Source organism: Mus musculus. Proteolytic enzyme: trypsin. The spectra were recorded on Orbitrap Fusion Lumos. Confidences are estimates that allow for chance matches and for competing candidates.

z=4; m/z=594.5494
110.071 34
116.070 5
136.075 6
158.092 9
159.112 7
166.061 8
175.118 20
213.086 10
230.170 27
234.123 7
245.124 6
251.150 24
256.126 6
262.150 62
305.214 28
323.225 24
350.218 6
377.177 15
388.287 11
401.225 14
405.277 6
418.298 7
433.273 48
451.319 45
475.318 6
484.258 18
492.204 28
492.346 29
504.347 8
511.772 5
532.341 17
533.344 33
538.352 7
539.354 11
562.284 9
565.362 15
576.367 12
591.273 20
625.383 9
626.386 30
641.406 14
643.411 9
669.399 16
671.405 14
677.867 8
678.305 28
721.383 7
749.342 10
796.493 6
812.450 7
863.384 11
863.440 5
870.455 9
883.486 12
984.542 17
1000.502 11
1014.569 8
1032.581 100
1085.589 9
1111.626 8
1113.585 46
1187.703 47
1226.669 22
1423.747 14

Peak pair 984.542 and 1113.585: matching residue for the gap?
Gap of 129.043 observed, consistent with residue mass 129.043 for glutamate (E).

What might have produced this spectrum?
[+304.2071]-IHVSDQELQSANASVDDSR
P(correct): 99%

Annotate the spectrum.
175.118,y1
262.150,y2
377.177,y3
492.204,y4
591.273,y5
678.305,y6
749.342,y7
863.384,y8
418.298,b1
984.542,b6
1113.585,b7
1226.669,b8
677.867,b9(2+)
721.383,b10(2+)
158.092,y1-NH3
245.124,y2-NH3
484.258,b6-NH3(2+)
1423.747,b10-H2O
1085.589,a7
110.071,imm. H
305.214,intact tag